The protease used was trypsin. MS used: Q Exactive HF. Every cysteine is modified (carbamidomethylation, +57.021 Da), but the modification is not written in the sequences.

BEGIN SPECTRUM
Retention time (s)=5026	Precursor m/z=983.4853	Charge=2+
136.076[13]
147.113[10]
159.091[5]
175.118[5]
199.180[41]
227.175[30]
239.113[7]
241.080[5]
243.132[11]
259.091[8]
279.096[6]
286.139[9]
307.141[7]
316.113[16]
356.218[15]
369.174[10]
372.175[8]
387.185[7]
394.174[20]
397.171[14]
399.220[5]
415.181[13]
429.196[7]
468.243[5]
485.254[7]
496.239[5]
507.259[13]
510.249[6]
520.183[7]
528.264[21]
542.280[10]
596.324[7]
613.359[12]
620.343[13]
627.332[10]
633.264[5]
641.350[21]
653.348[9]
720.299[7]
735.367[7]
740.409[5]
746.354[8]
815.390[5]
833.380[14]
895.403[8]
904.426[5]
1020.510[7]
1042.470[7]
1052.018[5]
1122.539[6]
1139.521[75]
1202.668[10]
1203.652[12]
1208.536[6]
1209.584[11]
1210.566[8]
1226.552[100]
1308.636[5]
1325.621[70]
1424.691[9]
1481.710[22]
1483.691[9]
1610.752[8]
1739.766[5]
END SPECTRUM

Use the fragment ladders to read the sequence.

Precursor m/z 983.4853 at 2+ works out to 1964.956 Da neutral mass.

y series, C-terminal residue first, counted from water plus a proton (19.018):
y1 147.113: +128.095 = K
y2 307.141: +160.028 = C(+57.02)
y3 394.174: +87.033 = S
y4 507.259: +113.085 = L/I
y5 620.343: +113.084 = L/I
y6 735.367: +115.024 = D
y7 895.403: +160.036 = C(+57.02)
y8 1042.470: +147.067 = F
y9 1139.521: +97.051 = P
y10 1226.552: +87.031 = S
y11 1325.621: +99.069 = V
y12 1424.691: +99.070 = V
y13 1481.710: +57.019 = G
y14 1610.752: +129.042 = E
Gap from the last y ion to MH+: 355.21 = a gap of unknown composition

Take a proton (1.007) as the start and read the b series from the N-terminus:
b2 227.175: +226.168 = tentatively L/I + L/I
b3 356.218: +129.043 = E
b4 485.254: +129.036 = E
b5 542.280: +57.026 = G
b6 641.350: +99.070 = V
b7 740.409: +99.059 = V

These steps get as far as <226.168>EEGVVSPFCDLLSCK, leaving the gaps open. Leu and Ile weigh the same, so both are written L.

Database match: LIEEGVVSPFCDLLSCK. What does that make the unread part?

226.168: LI, 226.168 by calculation
Its calculated mass is 1964.959 Da, and the precursor gives 1964.956.

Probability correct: 99%
Peak labels:
147.113 → y1+
307.141 → y2+
394.174 → y3+
507.259 → y4+
620.343 → y5+
735.367 → y6+
895.403 → y7+
1042.470 → y8+
1139.521 → y9+
1226.552 → y10+
1325.621 → y11+
1424.691 → y12+
1481.710 → y13+
1610.752 → y14+
227.175 → b2+
356.218 → b3+
485.254 → b4+
542.280 → b5+
641.350 → b6+
740.409 → b7+
1208.536 → y10-H2O+
199.180 → a2+
613.359 → a6+
241.080 → EE-H2O internal
243.132 → IE internal
259.091 → EE internal
286.139 → EGV internal
316.113 → EEG internal
372.175 → IEE internal
415.181 → EEGV internal
429.196 → IEEG internal
520.183 → PFCD internal
746.354 → PFCDLL internal